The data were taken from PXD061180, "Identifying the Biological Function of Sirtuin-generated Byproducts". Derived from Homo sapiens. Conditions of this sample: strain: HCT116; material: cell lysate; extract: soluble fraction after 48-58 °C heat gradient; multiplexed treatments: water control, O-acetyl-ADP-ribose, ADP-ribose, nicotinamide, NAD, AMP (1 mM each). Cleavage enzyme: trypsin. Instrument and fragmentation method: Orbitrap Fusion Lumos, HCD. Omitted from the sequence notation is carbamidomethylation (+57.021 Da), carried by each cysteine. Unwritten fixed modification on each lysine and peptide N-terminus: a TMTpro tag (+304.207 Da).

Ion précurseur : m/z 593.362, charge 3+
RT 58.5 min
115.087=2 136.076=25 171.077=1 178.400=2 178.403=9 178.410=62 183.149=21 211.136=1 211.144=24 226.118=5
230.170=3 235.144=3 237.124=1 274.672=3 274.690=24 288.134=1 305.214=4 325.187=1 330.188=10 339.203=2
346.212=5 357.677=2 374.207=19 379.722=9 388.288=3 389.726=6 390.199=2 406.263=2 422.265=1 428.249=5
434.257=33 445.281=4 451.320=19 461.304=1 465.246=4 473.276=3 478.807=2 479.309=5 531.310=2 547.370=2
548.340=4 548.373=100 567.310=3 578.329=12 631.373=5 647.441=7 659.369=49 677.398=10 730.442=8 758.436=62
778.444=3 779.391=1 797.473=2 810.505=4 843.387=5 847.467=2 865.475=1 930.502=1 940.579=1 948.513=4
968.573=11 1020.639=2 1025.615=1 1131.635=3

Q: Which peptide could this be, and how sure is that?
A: EPQVPLYVPK
Confidence: 0.99

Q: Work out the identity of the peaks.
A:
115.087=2 [?] 136.076=25 [immonium Y] 171.077=1 [?] 178.400=2 [?] 178.403=9 [?] 178.410=62 [?] 183.149=21 [PL-CO internal] 211.136=1 [?] 211.144=24 [PL internal] 226.118=5 [PQ internal]
230.170=3 [?] 235.144=3 [?] 237.124=1 [?] 274.672=3 [?] 274.690=24 [y2^2] 288.134=1 [?] 305.214=4 [intact tag] 325.187=1 [PQV internal] 330.188=10 [?] 339.203=2 [?]
346.212=5 [?] 357.677=2 [?] 374.207=19 [PLY internal] 379.722=9 [?] 388.288=3 [?] 389.726=6 [?] 390.199=2 [?] 406.263=2 [a1] 422.265=1 [?] 428.249=5 [?]
434.257=33 [b1] 445.281=4 [?] 451.320=19 [y1] 461.304=1 [?] 465.246=4 [?] 473.276=3 [VPLY internal] 478.807=2 [?] 479.309=5 [?] 531.310=2 [b2] 547.370=2 [?]
548.340=4 [?] 548.373=100 [y2] 567.310=3 [?] 578.329=12 [?] 631.373=5 [a3] 647.441=7 [y3] 659.369=49 [b3] 677.398=10 [?] 730.442=8 [a4] 758.436=62 [b4]
778.444=3 [?] 779.391=1 [?] 797.473=2 [?] 810.505=4 [y4] 843.387=5 [?] 847.467=2 [?] 865.475=1 [?] 930.502=1 [?] 940.579=1 [a6] 948.513=4 [?]
968.573=11 [b6] 1020.639=2 [y6] 1025.615=1 [?] 1131.635=3 [b7]

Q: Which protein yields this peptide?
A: Epidermal growth factor receptor kinase substrate 8-like protein 2 (EPS8L2, Q9H6S3), residues 409 to 418.

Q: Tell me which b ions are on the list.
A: b1, b2, b3, b4, b6 and b7.